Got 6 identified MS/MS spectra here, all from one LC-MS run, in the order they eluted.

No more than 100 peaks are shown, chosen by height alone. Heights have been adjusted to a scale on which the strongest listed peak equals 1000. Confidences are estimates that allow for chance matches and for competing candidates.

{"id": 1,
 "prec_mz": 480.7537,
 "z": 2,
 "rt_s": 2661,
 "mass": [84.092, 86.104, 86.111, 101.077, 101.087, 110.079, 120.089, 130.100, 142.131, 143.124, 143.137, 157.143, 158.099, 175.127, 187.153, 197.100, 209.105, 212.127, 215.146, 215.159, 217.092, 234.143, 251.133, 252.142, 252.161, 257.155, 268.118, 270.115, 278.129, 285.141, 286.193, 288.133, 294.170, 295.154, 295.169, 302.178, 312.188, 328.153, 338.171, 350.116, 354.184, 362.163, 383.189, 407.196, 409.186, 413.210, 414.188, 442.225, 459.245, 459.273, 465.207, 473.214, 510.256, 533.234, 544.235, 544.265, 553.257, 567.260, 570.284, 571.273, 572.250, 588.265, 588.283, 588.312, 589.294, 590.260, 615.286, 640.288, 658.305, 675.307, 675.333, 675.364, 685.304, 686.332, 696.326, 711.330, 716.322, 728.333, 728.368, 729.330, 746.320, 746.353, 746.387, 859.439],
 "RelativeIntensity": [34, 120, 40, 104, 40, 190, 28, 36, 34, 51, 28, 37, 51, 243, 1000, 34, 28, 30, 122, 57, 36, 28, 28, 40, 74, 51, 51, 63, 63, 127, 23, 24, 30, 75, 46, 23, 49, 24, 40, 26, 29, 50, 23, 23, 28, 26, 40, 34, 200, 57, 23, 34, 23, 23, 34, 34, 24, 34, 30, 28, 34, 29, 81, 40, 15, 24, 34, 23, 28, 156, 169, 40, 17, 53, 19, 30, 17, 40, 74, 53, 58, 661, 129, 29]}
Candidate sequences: {"TLASEFHR": 0.99}
Modified residues: none
Formula: C42H65N13O13
Error: +10.8 ppm
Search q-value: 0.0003
Assignments: y6 746.353 | y3 459.245 | y5 675.333 | y4 588.283 | y2-NH3 295.154 | y6-NH3 729.330 | y5++ 338.171 | y6-H2O 728.333 | y3-NH3 442.225 | y4-H2O 570.284 | y7 859.439 | y4-NH3 571.273 | y5-NH3 658.305

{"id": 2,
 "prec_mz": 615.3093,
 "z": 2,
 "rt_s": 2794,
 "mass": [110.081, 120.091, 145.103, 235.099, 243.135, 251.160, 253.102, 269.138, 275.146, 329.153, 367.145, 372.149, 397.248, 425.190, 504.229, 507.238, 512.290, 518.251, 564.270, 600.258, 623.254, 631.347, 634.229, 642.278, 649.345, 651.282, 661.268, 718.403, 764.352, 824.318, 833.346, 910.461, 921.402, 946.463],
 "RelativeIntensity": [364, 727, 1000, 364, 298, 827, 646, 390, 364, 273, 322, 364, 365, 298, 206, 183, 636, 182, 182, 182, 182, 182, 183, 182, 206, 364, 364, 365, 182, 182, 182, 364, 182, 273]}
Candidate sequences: {"TAFFNHDHLK": 0.90}
Modified residues: none
Formula: C57H80N16O15
Error: +4.2 ppm
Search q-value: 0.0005
Assignments: y4 512.290 | y3 397.248 | y7 910.461 | y5 649.345 | b7 833.346

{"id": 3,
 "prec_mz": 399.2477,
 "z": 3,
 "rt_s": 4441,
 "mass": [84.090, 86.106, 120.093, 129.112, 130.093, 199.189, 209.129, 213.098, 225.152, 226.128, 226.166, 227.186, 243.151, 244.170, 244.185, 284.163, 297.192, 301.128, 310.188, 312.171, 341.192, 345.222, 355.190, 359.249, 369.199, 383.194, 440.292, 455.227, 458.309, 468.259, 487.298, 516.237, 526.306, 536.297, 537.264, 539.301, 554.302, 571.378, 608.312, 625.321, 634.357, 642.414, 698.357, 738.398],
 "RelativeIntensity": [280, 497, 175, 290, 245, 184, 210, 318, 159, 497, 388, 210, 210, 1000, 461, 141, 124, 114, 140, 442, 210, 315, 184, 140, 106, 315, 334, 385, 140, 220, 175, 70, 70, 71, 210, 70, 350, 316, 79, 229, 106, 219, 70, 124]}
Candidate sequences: {"NKPDVALLTPK": 0.90}
Modified residues: none
Formula: C54H94N14O16
Error: +20.1 ppm
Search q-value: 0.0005
Assignments: y2 244.170 | b4 455.227 | b5 554.302 | y4-H2O 440.292 | y5 571.378 | PDVA internal 383.194 | b6 625.321 | b9-NH3++ 468.259 | y6 642.414 | b5-NH3 537.264 | b6-NH3 608.312

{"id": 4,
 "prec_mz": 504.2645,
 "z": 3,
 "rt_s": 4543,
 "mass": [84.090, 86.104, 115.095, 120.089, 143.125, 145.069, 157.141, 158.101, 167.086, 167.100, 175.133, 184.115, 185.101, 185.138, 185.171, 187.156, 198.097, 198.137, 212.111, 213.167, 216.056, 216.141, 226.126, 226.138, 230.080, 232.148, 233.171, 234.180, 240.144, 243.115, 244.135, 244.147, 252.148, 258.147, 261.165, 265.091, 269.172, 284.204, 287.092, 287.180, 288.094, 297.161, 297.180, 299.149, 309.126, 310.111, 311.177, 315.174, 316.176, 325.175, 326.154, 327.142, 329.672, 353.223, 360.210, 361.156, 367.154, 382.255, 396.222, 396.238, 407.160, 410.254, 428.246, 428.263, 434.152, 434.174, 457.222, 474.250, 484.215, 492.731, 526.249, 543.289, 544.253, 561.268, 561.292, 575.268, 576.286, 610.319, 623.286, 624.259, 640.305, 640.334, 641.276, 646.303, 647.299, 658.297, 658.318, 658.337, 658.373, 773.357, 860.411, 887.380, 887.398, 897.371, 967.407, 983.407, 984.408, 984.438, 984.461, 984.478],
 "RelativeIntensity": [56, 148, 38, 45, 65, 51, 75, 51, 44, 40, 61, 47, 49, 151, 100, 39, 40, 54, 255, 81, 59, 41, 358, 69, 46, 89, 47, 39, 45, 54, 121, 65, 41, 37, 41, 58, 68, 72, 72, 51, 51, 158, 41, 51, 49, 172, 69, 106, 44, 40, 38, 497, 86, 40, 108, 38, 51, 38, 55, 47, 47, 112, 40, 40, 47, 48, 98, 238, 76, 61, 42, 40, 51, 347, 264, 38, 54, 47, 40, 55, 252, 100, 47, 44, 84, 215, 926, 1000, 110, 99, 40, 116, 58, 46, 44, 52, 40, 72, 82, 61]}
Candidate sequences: {"GSVIAVPNDPSNQGR": 0.99}
Modified residues: none
Formula: C62H103N21O23
Error: +12.0 ppm
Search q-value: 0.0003
Assignments: y6 658.318 | y5 561.268 | y6-H2O 640.305 | y4 474.250 | b3 244.135 | y7 773.357 | y4-NH3 457.222 | y6++ 329.672 | y9 984.461 | y9-NH3++ 484.215 | y9++ 492.731 | y8 887.398 | y5-NH3 544.253 | y9-NH3 967.407 | b5 428.246

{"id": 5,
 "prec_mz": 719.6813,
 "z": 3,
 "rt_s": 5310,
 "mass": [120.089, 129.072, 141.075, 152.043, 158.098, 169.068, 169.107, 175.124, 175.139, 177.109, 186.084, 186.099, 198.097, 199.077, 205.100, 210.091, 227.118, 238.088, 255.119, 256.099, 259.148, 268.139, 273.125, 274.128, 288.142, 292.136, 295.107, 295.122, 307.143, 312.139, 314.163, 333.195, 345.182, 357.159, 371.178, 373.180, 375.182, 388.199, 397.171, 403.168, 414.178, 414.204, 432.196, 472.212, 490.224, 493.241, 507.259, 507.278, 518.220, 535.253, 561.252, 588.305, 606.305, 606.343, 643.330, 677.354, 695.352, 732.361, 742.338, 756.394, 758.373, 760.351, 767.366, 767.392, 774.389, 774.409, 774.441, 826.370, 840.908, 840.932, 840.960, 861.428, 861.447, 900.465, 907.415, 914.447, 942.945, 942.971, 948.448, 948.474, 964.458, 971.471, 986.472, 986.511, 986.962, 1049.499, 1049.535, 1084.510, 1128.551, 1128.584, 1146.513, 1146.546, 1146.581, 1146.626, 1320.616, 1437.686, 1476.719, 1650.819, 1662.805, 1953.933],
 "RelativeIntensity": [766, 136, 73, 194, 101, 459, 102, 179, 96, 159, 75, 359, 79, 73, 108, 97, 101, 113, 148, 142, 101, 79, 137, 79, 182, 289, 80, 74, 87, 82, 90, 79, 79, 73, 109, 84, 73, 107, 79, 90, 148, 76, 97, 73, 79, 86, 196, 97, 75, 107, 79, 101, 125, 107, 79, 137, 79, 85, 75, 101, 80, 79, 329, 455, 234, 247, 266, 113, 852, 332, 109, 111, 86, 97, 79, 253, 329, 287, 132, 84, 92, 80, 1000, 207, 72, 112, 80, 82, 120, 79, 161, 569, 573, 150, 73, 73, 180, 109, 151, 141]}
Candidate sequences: {"GQSGFFGSSRPTSSPAVSSGTR": 0.99}
Modified residues: none
Formula: C90H141N29O33
Error: -1.2 ppm
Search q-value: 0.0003
Assignments: y20++ 986.472 | y17++ 840.908 | y12 1146.581 | y16++ 767.392 | b16-H2O++ 767.366 | y19++ 942.971 | y18++ 914.447 | y8 774.409 | y5 507.259 | y15 1476.719 | y17-H2O 1662.805 | y20-H2O 1953.933 | y7 677.354 | y12-H2O 1128.551 | b17 1650.819 | y6-H2O 588.305 | y8-H2O 756.394 | y9 861.447 | y10 948.474 | y16-H2O++ 758.373 | y11 1049.535 | y5-NH3 490.224 | y13-NH3++ 643.330 | y14++ 695.352 | b2 186.084

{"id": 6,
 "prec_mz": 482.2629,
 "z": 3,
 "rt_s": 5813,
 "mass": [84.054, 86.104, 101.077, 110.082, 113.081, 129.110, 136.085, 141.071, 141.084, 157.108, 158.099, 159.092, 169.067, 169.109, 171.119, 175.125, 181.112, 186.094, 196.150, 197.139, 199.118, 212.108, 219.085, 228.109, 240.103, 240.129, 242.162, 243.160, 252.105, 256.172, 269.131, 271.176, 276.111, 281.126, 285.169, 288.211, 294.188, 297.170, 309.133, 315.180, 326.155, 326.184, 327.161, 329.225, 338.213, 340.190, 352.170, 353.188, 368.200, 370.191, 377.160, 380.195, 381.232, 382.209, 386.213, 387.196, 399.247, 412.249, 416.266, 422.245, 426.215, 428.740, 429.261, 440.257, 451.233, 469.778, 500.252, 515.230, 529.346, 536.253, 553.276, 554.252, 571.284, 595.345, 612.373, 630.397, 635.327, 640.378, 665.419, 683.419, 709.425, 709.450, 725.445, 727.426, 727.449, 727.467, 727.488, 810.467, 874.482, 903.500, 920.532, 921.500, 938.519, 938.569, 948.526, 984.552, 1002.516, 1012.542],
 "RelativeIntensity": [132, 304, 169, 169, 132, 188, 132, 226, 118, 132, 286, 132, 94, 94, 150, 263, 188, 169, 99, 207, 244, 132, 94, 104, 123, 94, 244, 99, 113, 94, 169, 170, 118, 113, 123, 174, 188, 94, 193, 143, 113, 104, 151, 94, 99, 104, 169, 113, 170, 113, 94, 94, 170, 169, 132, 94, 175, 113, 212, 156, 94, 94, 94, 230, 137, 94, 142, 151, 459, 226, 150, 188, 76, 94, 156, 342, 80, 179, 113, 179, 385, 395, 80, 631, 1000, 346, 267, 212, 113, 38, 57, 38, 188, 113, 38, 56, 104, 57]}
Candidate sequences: {"NATGVGAM[Oxidation]PTIQIR": 0.90}
Modified residues: oxidation on M8
Formula: C60H105N19O20S
Error: +11.4 ppm
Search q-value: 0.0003
Assignments: y6 727.449 | y4 529.346 | y6-H2O 709.425 | y5 630.397 | y3 416.266 | b7-NH3 554.252 | y2-NH3 271.176 | b3-H2O 269.131 | y5-H2O 612.373 | b7-H2O 553.276 | b6 500.252 | y1-H2O 157.108 | y7 874.482 | y7-H2O++ 428.740 | b7 571.284 | y9-H2O 984.552

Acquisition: Digestion: trypsin.